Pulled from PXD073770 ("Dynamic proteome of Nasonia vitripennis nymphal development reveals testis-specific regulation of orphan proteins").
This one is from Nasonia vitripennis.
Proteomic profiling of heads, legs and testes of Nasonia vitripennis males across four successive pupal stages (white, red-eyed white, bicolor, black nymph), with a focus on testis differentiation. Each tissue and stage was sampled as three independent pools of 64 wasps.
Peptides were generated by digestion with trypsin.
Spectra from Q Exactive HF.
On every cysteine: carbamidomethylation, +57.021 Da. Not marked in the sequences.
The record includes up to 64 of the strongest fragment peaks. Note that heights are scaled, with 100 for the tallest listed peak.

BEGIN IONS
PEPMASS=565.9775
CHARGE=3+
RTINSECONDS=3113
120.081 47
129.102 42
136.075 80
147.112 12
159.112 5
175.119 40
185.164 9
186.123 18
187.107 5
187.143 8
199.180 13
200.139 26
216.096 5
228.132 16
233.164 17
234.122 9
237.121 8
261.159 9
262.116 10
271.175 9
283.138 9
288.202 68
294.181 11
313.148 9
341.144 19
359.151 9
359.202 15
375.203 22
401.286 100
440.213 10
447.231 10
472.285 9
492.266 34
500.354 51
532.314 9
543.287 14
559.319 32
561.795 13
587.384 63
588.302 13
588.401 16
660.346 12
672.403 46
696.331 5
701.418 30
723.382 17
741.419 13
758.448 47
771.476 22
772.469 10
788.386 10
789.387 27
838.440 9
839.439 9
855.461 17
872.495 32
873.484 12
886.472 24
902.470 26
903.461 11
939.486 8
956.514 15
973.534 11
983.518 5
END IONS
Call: GKNFLYTNGNSVIIR
Assignment confidence: very strong
PTMs: none; Precursor mass error: +0.2 ppm; Precursor neutral mass: 1694.911 Da
Annotation: y3 at 401.286; Imm-Y at 136.075; y2 at 288.202; y5 at 587.384; y4 at 500.354; Imm-F at 120.081; y7 at 758.448; y1 at 175.119; y8 at 872.495; int NFL at 375.203; b2 at 186.123; b6 at 723.382; y8-NH3 at 855.461; int FL-CO at 233.164; y9-NH3 at 956.514; b5-NH3 at 543.287; y7-NH3 at 741.419; y9 at 973.534; b4 at 447.231; int NF at 262.116; b3-NH3 at 283.138; int NF-CO at 234.122; y2-NH3 at 271.175; int FL at 261.159; int SV-CO at 159.112; int SV at 187.107; int TN at 216.096